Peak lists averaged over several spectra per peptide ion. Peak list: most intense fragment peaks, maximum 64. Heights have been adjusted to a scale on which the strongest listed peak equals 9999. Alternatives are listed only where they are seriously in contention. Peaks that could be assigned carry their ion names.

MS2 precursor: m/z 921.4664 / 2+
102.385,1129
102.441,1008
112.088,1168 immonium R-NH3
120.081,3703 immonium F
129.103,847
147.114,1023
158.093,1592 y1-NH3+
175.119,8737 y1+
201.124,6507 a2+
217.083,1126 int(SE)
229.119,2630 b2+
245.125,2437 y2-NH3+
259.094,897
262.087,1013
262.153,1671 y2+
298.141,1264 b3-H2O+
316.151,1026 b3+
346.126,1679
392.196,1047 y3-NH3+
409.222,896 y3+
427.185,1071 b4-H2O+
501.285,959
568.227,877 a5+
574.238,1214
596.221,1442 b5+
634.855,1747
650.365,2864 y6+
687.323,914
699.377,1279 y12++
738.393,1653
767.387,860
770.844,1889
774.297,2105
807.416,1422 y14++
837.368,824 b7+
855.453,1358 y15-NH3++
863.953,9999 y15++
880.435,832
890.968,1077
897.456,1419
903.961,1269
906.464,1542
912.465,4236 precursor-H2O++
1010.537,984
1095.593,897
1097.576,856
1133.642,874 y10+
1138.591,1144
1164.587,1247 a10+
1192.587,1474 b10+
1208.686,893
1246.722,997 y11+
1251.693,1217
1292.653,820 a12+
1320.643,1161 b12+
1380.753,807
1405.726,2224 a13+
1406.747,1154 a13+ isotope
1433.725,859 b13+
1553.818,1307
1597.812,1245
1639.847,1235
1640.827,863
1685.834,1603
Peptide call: DLSEELQILEAGLFSR, carrying a sodium ion in place of a proton (+21.982 Da) at an undetermined site
Est. probability: 99%
Close rivals: none in contention
Protein: DNA-directed RNA polymerase subunit beta (rpoB, P0A8V2)
Protein positions: 959-974
Protein's organism: Escherichia coli

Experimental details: The material is from Escherichia coli. For these spectra the fragmentation method was HCD.